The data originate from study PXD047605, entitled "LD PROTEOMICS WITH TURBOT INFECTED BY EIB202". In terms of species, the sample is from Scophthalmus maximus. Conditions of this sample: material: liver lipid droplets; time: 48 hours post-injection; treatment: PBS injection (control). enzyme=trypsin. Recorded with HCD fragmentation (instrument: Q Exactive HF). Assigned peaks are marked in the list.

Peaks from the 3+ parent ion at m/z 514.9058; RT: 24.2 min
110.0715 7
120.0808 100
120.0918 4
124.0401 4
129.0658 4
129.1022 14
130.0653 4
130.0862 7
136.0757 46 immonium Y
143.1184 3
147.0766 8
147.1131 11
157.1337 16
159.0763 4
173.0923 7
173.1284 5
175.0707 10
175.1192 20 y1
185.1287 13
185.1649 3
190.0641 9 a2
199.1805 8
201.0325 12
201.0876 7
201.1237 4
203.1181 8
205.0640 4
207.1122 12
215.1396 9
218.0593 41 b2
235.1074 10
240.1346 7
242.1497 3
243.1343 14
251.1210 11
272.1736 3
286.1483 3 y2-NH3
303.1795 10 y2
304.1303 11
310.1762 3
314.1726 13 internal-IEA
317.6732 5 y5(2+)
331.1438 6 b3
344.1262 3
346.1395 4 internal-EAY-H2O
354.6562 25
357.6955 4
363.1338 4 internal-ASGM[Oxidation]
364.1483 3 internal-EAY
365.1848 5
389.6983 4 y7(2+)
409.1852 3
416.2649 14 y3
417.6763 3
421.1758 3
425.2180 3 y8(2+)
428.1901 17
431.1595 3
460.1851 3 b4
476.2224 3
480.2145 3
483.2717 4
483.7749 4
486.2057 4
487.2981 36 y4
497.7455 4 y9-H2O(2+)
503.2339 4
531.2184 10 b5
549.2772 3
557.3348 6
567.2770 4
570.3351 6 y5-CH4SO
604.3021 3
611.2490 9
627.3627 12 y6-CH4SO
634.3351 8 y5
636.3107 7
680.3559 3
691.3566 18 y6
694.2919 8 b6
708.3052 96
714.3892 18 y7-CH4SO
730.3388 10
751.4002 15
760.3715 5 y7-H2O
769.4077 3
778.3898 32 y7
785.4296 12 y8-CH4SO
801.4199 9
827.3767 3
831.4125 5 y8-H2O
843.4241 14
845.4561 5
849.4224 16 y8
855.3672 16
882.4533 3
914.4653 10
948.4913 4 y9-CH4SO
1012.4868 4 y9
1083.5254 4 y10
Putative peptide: GC[Carbamidomethyl]IEAYASGM[Oxidation]ALQR
ID confidence: 99%
Calculated monoisotopic mass: 1541.6966 Da
Order taken from the database: G1-C2